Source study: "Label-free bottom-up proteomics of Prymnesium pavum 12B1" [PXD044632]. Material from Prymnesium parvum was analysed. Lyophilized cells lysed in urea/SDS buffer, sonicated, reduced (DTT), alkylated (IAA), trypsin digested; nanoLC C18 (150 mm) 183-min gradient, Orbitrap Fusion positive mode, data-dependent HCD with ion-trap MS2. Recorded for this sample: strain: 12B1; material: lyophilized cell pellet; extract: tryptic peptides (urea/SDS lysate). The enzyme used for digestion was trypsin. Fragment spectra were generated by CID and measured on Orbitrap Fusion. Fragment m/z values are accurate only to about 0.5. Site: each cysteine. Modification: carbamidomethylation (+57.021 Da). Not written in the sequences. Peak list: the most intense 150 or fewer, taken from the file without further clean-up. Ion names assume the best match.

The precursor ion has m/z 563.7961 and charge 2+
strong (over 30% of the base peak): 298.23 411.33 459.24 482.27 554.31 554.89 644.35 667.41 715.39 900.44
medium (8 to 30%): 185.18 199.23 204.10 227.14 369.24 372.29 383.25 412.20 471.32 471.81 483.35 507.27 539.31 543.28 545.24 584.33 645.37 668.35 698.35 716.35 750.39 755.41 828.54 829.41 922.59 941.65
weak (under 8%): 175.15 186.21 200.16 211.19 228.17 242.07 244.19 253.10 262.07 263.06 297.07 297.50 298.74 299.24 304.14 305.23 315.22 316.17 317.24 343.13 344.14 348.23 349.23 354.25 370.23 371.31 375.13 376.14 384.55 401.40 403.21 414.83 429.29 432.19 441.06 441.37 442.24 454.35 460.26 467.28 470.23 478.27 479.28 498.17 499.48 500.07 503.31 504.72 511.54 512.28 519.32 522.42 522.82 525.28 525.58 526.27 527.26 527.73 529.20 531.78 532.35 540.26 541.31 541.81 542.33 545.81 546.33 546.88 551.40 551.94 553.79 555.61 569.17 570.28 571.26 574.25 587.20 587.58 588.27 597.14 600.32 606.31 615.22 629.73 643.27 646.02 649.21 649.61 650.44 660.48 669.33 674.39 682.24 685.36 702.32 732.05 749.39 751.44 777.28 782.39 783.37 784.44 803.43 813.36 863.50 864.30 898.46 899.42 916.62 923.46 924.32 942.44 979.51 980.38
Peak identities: 372.29 y3+, 584.33 y5+, 698.35 y6+, 829.41 y7+, 900.44 y8+, 507.27 y9++, 227.14 b2+, 298.23 b3+, 429.29 b4+, 543.28 b5+, 755.41 b7+, 354.25 y3-H2O+, 470.23 y4-NH3+, 411.33 b4-H2O+, 525.28 b5-H2O+, 526.27 b5-NH3+, 199.23 a2+, 554.89 precursor-H2O++, 412.20 b4-H2O+ isotope, 527.26 b5-NH3+ isotope
Putative peptide: LIAMNPDPQK
Assignment confidence: 99%
Modifications: none | Calculated mass: 1125.5852 Da | Mass error: -6.7 ppm | Bond coverage: 6 of 9 | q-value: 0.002 | Order taken from the database: P6-D7, P8-K10